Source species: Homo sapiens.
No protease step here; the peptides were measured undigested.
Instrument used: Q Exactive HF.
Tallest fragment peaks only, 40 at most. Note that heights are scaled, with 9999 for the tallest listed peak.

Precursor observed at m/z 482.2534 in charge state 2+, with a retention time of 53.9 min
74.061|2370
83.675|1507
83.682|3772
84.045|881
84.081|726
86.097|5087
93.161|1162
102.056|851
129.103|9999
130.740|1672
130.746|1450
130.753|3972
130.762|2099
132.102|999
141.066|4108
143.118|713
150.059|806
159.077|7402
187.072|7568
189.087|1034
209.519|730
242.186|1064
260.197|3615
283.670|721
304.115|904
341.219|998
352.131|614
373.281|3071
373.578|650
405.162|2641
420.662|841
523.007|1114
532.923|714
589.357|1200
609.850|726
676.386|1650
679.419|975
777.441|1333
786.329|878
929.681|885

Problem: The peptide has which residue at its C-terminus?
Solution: L/I, leucine or isoleucine.

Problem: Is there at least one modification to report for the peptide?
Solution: No, none.

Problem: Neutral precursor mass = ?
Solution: Mass (neutral) 962.492 Da, computed as (m/z − 1.00728) × 2.

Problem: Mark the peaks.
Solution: 132.10 is y_1 | 260.20 is y_2 | 373.28 is y_3 | 589.36 is y_5 | 676.39 is y_6 | 777.44 is y_7 | 187.07 is b_2 | 242.19 is y_2-H2O | 159.08 is a_2 | 304.12 is internal-STD | 405.16 is internal-TSTD | 74.06 is immonium T | 84.05 is immonium E-H2O | 84.08 is immonium K-NH3 | 86.10 is immonium L/I | 102.06 is immonium E

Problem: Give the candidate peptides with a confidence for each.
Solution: GETSTDLKL (prob. 99%)